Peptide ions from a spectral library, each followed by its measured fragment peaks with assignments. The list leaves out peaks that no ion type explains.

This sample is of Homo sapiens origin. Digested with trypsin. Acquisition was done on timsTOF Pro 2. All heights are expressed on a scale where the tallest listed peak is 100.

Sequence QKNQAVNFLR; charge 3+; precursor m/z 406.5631
371.2000;18% <b3> / 418.2400;5% <y3-NH3> / 435.2690;13% <y3>
481.2700;11% <y8 2+> / 532.2810;16% <y4-NH3> / 549.3110;100% <y4>
553.2800;13% <b5-NH3> / 648.3740;65% <y5> / 719.4160;11% <y6>
847.4830;6% <y7> / 961.5140;8% <y8>
Match confidence: 0.99